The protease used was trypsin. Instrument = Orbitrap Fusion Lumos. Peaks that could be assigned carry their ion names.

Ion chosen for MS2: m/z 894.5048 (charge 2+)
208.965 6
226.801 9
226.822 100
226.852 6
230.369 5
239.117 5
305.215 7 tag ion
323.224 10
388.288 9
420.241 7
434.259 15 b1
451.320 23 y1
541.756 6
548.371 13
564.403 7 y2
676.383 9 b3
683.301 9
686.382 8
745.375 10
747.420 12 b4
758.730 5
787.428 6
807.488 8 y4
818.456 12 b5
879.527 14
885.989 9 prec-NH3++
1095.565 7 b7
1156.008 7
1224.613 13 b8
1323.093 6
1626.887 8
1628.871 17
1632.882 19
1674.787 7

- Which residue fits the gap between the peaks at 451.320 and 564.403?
  For a gap of 113.083, the match is leucine or isoleucine (L/I), with residue mass 113.084.

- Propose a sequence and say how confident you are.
  [+304.2071]-EIEAAYNELK[+304.2071]
How sure: 0.99

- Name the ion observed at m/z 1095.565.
  That peak, m/z 1095.565, is b7: the first 7 residues (EIEAAYN), charge 1+.

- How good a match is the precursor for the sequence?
  Theory gives m/z 894.5054; the error is then -0.7 ppm.

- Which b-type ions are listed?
  b1, b3, b4, b5, b7 and b8.